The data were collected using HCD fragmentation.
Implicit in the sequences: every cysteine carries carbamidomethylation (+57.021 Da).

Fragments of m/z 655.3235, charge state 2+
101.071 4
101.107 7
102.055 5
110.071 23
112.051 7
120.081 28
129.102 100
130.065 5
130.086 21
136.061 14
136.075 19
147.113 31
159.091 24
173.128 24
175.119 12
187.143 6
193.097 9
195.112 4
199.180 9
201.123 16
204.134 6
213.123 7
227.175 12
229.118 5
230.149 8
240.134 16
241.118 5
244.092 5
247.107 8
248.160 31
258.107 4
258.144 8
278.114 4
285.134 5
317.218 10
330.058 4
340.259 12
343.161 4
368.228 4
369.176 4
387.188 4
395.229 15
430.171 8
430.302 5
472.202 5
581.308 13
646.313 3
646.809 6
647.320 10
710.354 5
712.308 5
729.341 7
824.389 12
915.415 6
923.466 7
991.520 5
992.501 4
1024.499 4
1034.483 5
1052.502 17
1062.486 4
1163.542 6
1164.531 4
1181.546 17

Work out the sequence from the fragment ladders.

The precursor's neutral mass is 1308.632 Da, given m/z 655.3235 and charge 2+.

y ladder (C-terminus first), start = water + proton (19.018):
y1 147.113: +128.095 = K
y2 248.160: +101.047 = T
y3 395.229: +147.069 = F
y4 581.308: +186.079 = W
y5 710.354: +129.046 = E
y6 824.389: +114.035 = N
y7 923.466: +99.077 = V
y8 1052.502: +129.036 = E
y9 1181.546: +129.044 = E
Between the last y ion and the whole peptide (MH+): 128.09 = K

With a proton (1.007) as the starting point, the b ladder from the N-terminus reads:
b2 258.144: +257.137 = a gap that could be E + K, or R + T
b3 387.188: +129.044 = E
b? 729.341: +342.153 = unidentified residues
b? 915.415: +186.074 = W
b? 1062.486: +147.071 = F
b? 1163.542: +101.056 = T
Last b -> MH+ - H2O (whole peptide): 128.09 = K

This spectrum was matched to KEEVNEWFTK, which has a computed mass of 1308.635 Da.

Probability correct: 0.99
Labelled peaks: 129.102 (y1-H2O) | 248.160 (y2) | 147.113 (y1) | 120.081 (imm F) | 159.091 (imm W) | 130.086 (y1-NH3) | 1181.546 (y9) | 1052.502 (y8) | 240.134 (b2-H2O) | 201.123 (internal EV-CO) | 395.229 (y3) | 581.308 (y4) | 824.389 (y6) | 258.144 (b2) | 230.149 (a2) | 430.171 (internal NEW) | 923.466 (y7) | 101.107 (a1) | 729.341 (b6) | 646.809 (prec-NH3(2+)) | 915.415 (b7) | 1163.542 (b9) | 244.092 (internal NE) | 710.354 (y5) | 472.202 (internal EEVN) | 712.308 (b6-NH3) | 102.055 (imm E) | 241.118 (b2-NH3) | 229.118 (internal EV) | 387.188 (b3) | 343.161 (internal EVN) | 1062.486 (b8) | 369.176 (b3-H2O) | 646.313 (prec-H2O(2+))